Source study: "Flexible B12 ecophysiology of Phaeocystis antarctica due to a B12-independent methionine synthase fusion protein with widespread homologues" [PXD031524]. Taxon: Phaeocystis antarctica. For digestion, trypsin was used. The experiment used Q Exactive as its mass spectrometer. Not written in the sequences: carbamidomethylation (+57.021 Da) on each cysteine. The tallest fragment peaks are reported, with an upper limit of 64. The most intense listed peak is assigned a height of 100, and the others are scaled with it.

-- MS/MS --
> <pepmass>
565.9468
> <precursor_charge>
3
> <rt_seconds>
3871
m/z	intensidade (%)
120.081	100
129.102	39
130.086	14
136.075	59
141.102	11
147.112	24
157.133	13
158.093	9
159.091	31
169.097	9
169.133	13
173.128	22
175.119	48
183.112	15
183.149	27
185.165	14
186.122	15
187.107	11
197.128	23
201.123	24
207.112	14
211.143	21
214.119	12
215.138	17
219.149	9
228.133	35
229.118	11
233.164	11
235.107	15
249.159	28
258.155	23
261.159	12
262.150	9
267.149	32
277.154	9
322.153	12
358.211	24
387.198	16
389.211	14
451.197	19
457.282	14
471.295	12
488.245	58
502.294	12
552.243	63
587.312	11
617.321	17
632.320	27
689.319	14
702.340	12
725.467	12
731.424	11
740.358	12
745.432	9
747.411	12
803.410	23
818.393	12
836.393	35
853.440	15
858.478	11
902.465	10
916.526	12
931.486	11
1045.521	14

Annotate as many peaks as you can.
175.119 → y1
322.153 → y2
451.197 → y3
552.243 → y4
197.128 → b2
457.282 → b4
1045.521 → b10
158.093 → y1-NH3
258.155 → y2-CH4SO
387.198 → y3-CH4SO
488.245 → y4-CH4SO
587.312 → y5-CH4SO
702.340 → y6-CH4SO
169.133 → a2
358.211 → internal PIF
471.295 → internal PIFL
120.081 → imm. F

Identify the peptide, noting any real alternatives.
1. VPIFLGSTDDVTEM(ox)R (near certain)

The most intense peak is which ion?
m/z 120.081 is imm. F: the immonium ion of phenylalanine.

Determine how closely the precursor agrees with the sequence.
The calculated m/z comes out at 565.9468, for an error of 0.0 ppm.

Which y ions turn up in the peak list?
y1, y2, y3 and y4.